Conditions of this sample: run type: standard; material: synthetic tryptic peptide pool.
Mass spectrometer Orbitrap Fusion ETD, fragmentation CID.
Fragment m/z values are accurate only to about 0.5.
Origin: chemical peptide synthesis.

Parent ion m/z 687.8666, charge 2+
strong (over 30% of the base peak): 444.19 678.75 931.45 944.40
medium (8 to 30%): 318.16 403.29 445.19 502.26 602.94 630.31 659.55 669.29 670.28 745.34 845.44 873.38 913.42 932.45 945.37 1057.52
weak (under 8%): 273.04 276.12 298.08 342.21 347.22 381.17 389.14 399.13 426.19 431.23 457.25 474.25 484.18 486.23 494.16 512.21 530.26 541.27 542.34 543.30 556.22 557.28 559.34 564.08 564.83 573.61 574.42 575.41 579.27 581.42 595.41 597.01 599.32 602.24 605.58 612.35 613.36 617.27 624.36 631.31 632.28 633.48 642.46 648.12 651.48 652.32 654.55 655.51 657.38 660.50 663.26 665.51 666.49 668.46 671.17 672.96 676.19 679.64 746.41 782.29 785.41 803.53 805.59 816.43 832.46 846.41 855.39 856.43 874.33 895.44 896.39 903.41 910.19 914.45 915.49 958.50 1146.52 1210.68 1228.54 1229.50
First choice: LGFLAQDSVPAEK (99%)
Modified residues: none | Calculated mass: 1373.7191 Da | Precursor mass error: -0.3 ppm | Explained intensity: 57% | Backbone bonds with an ion: 9 of 12 | Neutral mass: 1373.719 Da | Stretches of unproven order: L1-G2, Q6-S8
Peak annotations: 276.12 (y2), 347.22 (y3), 444.19 (y4), 543.30 (y5), 873.38 (y8), 944.40 (y9), 1057.52 (y10), 602.94 (y11^2), 318.16 (b3), 431.23 (b4), 502.26 (b5), 832.46 (b8), 931.45 (b9), 1228.54 (b12), 426.19 (y4-18), 855.39 (y8-18), 484.18 (b5-18), 913.42 (b9-18), 403.29 (a4), 474.25 (a5), 630.31 (y6 or b6), 745.34 (y7 or b7), 678.75 (parent-18^2), 445.19 (y4 isotope), 874.33 (y8 isotope), 932.45 (b9 isotope), 945.37 (y9 isotope), 1229.50 (b12 isotope)